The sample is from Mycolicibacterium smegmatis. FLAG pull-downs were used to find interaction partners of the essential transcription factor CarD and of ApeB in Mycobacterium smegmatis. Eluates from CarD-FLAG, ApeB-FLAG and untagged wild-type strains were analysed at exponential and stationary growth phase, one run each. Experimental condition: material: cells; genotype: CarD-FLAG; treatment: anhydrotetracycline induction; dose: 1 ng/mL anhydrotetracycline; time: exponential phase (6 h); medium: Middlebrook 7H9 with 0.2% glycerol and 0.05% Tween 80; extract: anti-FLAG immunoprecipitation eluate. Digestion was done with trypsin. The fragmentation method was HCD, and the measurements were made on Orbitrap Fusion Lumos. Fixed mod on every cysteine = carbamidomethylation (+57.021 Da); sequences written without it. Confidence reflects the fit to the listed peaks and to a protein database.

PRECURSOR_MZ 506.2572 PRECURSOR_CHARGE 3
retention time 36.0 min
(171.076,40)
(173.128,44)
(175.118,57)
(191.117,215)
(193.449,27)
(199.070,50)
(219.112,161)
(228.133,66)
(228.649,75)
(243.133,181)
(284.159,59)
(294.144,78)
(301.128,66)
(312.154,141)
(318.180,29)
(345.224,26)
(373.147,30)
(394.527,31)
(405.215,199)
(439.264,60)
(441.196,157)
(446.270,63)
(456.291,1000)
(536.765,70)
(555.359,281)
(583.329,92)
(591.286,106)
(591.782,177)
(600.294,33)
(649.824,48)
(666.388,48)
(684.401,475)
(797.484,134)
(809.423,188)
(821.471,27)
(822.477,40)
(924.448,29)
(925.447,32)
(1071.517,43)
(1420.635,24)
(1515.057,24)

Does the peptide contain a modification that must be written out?
No.

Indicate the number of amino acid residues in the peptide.
13 amino acid residues.

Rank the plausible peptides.
AFVQFDPEHTVAR (prob. 0.99)

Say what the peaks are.
175.118 → y1
191.117 → a2
219.112 → b2
318.180 → b3
345.224 → y3
405.215 → y7²⁺
446.270 → y4
583.329 → y5
591.286 → y10-H2O²⁺
591.782 → y10-NH3²⁺
600.294 → y10²⁺
649.824 → y11²⁺
809.423 → y7
924.448 → y8
925.447 → y8 isotope
1071.517 → y9

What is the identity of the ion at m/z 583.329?
For m/z 583.329, the assignment is y5: the last 5 residues (HTVAR), charge 1+.